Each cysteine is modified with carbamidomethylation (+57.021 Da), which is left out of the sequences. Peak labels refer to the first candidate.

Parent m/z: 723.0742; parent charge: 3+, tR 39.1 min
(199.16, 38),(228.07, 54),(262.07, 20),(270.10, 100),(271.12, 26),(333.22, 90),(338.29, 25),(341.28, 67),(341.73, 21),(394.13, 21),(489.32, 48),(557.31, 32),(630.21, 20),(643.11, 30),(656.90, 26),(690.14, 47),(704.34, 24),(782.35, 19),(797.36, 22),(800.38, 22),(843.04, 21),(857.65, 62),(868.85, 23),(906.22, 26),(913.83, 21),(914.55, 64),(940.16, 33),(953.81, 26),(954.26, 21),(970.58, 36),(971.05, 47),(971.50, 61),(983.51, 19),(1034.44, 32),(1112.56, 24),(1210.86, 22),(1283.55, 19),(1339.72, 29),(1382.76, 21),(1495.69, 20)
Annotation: 262.07 y2+ +DK | 333.22 y3+ +A | 489.32 y5+ +GV | 800.38 y14++ | 857.65 y15++ +N | 913.83 y16++ +I | 970.58 y17++ +L | 1034.44 y18++ +K | 690.14 y18+++ | 341.28 b3+ +VKL | 868.85 b15++ | 953.81 b17++ +VA | 1339.72 y12-H2O+ | 228.07 b2+ or b4++
Suggested sequence: VKLINELNEREVQLGVADK, firm
Mods: none
Elemental formula: C94H163N27O31
Calculated monoisotopic mass: 2166.2008 Da
Matched intensity: 42%
Bond coverage: 9 of 18
Source protein: RNA-binding motif protein, X-linked 2 (RBMX2, Q9Y388)
Precursor neutral mass: 2166.201 Da
Stretches of unproven order: E6-L14, D18-K19

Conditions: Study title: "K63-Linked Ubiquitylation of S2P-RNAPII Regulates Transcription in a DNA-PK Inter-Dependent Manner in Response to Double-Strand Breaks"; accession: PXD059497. Sample organism: Homo sapiens. Cell lysis, immunoprecipitation with anti-S2P-RNAPII or IgG, on-bead digestion; EvoSep ONE LC coupled to Orbitrap Fusion Lumos with FAIMS Pro, label-free quantitation. The sample: strain: U2OS; material: cell lysate immunoprecipitate; treatment: neocarzinostatin; time: 2 h; antibody: control IgG; extract: immunoprecipitation, on-bead digestion. Proteolytic enzyme: trypsin. Fragmentation by HCD; spectra measured on Orbitrap Fusion Lumos. MS2 resolution: low (0.5 m/z tolerance).